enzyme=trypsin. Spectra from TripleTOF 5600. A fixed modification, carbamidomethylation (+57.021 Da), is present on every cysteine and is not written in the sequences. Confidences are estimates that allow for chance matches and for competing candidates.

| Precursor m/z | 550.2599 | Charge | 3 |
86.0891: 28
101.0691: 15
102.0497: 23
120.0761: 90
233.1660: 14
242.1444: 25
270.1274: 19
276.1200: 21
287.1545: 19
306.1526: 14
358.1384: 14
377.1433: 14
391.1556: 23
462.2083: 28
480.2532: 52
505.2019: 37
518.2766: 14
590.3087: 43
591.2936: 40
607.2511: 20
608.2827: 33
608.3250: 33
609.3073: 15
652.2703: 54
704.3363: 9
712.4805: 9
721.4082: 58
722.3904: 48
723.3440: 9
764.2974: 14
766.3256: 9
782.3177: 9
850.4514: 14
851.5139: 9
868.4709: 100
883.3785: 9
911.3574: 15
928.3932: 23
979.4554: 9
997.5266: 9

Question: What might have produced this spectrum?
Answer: {"FQDNFEFIQWFK": "99%"}

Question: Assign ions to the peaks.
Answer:
y6	868.4709
y5	721.4082
b5	652.2703
y3	480.2532
y4-H2O	590.3087
y4-NH3	591.2936
b4	505.2019
y4	608.3250
b3	391.1556
b7	928.3932
b7-NH3	911.3574
internal QDN	358.1384
internal DNF	377.1433
b6-NH3	764.2974
y7	997.5266

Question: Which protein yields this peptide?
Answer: Microtubule-associated protein RP/EB family member 3 (MAPRE3, Q9UPY8), residues 101 to 112.

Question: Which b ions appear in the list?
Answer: b3, b4, b5 and b7.